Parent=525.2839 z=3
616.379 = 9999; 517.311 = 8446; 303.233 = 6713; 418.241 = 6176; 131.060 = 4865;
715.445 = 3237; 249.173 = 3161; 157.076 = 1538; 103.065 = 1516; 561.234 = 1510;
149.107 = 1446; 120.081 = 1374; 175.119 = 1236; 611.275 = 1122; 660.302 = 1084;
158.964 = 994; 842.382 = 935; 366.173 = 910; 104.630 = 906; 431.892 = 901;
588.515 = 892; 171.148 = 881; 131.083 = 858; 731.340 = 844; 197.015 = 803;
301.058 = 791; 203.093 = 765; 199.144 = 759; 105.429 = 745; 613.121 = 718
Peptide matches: {"M[Oxidation]NGLEVAQVVVGSVR": 0.99}
Modifications: oxidation on M1
Calculated mass: 1572.8294 Da
Intensity explained: 52%
Bonds covered: 8 of 14
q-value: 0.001
Protein match: Small ribosomal subunit protein bS1A (rps1A, P73530)
Species: Synechocystis sp.
Measured neutral mass: 1572.830 Da
Order not shown by the fragments: M1-E5, G12-V14
Fragment ions: [(175.119, "y1 +R"), (418.241, "y4 +GSV"), (517.311, "y5 +V"), (616.379, "y6 +V"), (715.445, "y7 +V"), (561.234, "b5"), (660.302, "b6 +V"), (731.340, "b7 +A"), (171.148, "int VV-CO"), (199.144, "int VV")]

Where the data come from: Organism: Synechocystis sp. PCC 6803. Sample conditions: strain: FLAG-ChlG/ΔchlG/ΔhliC; genotype: FLAG-tagged ChlG, chlG deletion, hliC knockout; material: thylakoid membranes; treatment: high light (300 µmol photons m-2 s-1); time: 2 h high light; medium: BG11; extract: anti-FLAG pulldown of FLAG-ChlG complexes. Digest: trypsin. Measurements were performed with Q Exactive HF as the instrument.